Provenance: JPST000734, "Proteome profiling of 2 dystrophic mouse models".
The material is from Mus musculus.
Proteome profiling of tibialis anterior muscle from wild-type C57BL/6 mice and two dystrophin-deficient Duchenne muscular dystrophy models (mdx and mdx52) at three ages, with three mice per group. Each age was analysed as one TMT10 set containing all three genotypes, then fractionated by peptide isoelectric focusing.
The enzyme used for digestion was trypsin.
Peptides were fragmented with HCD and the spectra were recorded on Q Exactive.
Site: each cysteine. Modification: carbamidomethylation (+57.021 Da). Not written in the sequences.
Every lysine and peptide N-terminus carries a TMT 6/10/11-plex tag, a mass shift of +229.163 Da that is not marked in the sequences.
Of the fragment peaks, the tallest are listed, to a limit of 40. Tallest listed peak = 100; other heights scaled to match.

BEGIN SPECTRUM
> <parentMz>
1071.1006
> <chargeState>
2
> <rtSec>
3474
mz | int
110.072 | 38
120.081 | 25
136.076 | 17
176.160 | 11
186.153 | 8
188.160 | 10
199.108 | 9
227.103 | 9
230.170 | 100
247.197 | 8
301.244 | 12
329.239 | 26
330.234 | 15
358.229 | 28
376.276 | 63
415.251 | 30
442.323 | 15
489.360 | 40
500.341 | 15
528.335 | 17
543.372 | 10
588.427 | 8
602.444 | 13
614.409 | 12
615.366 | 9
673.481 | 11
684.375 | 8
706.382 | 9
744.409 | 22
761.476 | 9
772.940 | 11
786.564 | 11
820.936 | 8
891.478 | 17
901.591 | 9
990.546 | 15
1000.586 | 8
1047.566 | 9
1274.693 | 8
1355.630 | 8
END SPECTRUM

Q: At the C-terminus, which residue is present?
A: Lysine, symbol K.

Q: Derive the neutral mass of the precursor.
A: 2140.187 Da, the result of (m/z minus 1.00728) times 2.

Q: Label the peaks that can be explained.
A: 230.170 = intact tag; 376.276 = y(1); 489.360 = y(2); 415.251 = b(2); 358.229 = b(1); 120.081 = imm. F; 744.409 = b(5); 528.335 = b(3); 891.478 = b(6); 136.076 = imm. Y; 500.341 = a(3); 330.234 = a(1); 602.444 = y(3); 673.481 = y(4); 786.564 = y(5); 615.366 = b(4); 901.591 = y(6); 1355.630 = b(10)

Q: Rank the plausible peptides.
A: QGISEFYADDIALLK
How sure: firm

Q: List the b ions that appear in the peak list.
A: b1, b2, b3, b4, b5, b6 and b10.